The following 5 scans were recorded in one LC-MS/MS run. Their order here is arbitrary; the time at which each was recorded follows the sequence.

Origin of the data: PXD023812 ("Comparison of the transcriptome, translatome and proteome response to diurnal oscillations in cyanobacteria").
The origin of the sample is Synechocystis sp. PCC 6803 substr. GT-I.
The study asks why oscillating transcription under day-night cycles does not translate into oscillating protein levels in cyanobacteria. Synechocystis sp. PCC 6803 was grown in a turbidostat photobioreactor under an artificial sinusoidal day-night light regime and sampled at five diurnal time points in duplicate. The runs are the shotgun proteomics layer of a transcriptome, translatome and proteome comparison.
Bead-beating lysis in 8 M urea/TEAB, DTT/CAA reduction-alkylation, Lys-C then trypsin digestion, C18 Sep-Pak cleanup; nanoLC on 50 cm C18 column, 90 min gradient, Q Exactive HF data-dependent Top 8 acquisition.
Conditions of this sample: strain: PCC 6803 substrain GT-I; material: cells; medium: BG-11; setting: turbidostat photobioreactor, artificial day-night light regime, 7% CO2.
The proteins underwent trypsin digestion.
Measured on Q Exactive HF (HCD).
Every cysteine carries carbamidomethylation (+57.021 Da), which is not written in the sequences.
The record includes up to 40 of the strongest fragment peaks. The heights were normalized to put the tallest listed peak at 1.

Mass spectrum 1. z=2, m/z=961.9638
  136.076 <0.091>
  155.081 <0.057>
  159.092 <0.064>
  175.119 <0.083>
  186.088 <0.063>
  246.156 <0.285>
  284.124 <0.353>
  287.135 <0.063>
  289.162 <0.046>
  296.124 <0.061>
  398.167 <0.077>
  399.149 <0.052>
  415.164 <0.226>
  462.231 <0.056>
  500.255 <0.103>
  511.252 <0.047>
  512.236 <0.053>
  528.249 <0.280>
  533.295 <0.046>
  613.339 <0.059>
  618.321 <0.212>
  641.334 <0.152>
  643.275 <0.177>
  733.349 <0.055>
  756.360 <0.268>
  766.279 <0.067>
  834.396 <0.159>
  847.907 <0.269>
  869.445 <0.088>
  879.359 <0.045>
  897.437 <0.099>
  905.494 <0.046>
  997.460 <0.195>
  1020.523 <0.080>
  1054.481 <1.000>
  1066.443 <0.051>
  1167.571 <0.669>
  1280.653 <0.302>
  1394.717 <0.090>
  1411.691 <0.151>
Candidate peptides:
- IDPGEMLIGYTDGVTDAR	almost certain
What each peak is: Y immonium (136.076); internal PG (155.081); y1 (175.119); y2 (246.156); internal PGE (284.124); internal DPGE (399.149); internal PGEM (415.164); y4 (462.231); b5 (512.236); internal PGEML (528.249); y6 (618.321); internal PGEMLI (641.334); b6 (643.275); y7 (733.349); b7 (756.360); y8 (834.396); y16++ (847.907); b8 (869.445); y9 (997.460); y10 (1054.481); y11 (1167.571); y12 (1280.653); y13 (1411.691)
Elution time: 58.1 minutes

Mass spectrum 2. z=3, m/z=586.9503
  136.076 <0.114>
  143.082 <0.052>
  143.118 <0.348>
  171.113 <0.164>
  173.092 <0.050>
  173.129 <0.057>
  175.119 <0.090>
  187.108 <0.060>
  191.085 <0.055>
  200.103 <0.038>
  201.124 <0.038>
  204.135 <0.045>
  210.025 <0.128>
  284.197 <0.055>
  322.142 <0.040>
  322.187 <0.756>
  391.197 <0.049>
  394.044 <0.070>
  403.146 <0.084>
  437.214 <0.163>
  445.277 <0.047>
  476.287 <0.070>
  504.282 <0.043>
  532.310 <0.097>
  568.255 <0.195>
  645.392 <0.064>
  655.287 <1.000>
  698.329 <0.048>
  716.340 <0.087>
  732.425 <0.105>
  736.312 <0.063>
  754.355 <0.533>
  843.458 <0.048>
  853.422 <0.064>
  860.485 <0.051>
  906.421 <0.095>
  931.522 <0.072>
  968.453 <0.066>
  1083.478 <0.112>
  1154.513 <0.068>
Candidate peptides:
- GILGYTADDVVSMDFR	almost certain
What each peak is: Y immonium (136.076); a2 (143.118); b2 (171.113); internal TA (173.092); y1 (175.119); internal VS (187.108); b3 (284.197); internal GYT (322.142); y2 (322.187); internal TADD (403.146); y3 (437.214); a5 (476.287); b5 (504.282); y4 (568.255); y5 (655.287); y6 (754.355); y7 (853.422); b9 (906.421); y8 (968.453); y9 (1083.478); y10 (1154.513)
Elution time: 58.0 minutes

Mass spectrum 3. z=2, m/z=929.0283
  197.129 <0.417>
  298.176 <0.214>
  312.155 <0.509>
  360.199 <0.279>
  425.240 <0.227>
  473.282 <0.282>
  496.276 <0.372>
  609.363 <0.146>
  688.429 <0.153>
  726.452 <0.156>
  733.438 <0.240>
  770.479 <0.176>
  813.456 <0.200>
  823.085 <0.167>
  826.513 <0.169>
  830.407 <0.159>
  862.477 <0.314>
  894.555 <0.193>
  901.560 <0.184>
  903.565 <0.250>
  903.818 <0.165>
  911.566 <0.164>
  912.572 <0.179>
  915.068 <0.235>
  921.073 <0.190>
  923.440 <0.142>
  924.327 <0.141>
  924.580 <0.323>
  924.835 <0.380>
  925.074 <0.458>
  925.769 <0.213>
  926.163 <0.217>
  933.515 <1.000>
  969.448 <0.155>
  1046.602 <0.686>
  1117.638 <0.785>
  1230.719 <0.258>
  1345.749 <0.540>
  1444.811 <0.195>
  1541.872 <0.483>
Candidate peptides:
- ITTPVDLAIAEFILGQR	almost certain
What each peak is: b2-H2O (197.129); b3-H2O (298.176); internal PVD (312.155); y3 (360.199); internal PVDL (425.240); y4 (473.282); internal PVDLA (496.276); internal PVDLAI (609.363); y6 (733.438); y15-NH3++ (813.456); y7 (862.477); y8 (933.515); y9 (1046.602); y10 (1117.638); y11 (1230.719); y12 (1345.749); y13 (1444.811); y14 (1541.872)
Elution time: 77.7 minutes

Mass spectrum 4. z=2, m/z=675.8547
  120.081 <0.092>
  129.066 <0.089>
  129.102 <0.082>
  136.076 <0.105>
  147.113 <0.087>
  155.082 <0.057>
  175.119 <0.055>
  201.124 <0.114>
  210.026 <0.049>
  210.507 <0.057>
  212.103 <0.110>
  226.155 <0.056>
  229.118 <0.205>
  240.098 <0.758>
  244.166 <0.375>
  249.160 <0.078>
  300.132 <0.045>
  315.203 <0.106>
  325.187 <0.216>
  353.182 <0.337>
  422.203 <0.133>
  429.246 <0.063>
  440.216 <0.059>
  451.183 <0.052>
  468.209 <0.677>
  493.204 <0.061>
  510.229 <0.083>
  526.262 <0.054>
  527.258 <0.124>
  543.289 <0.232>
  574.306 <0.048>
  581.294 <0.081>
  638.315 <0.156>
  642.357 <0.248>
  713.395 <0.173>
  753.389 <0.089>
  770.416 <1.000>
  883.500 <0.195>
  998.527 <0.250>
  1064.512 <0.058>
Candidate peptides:
- (-17.03)-QQIDLGAVNNAPK	almost certain
What each peak is: internal GA (129.066); y1-H2O (129.102); y1 (147.113); internal ID-CO (201.124); a2 (212.103); y2-H2O (226.155); internal ID (229.118); b2 (240.098); y2 (244.166); internal NNA (300.132); y3 (315.203); a3 (325.187); b3 (353.182); y4 (429.246); a4 (440.216); b4-NH3 (451.183); b4 (468.209); y5-NH3 (526.262); y5 (543.289); b5 (581.294); b6 (638.315); y6 (642.357); y7 (713.395); y8-NH3 (753.389); y8 (770.416); y9 (883.500); y10 (998.527)
Elution time: 46.0 minutes

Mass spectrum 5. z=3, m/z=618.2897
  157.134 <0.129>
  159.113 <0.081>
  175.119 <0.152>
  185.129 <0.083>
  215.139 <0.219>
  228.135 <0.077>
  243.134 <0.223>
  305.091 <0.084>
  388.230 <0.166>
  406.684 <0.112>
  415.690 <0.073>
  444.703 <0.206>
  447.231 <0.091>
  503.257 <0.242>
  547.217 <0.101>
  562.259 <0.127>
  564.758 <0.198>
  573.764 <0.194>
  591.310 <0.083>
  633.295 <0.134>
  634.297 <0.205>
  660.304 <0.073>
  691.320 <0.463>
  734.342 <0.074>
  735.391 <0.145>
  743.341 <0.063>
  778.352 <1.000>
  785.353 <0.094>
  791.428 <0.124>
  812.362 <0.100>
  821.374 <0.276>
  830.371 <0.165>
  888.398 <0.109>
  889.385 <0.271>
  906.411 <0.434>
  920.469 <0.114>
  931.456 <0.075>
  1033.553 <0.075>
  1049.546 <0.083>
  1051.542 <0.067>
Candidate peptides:
- LESCGLTSVQSGMDNVR	almost certain
What each peak is: y1 (175.119); a2 (215.139); internal VQ (228.135); b2 (243.134); internal SCG (305.091); y3 (388.230); y8-H2O++ (444.703); y4 (503.257); b5 (547.217); y5 (634.297); b6 (660.304); y6 (691.320); b7-H2O (743.341); y7 (778.352); b8-H2O (830.371); y8-H2O (888.398); y8-NH3 (889.385); y8 (906.411)
Elution time: 37.1 minutes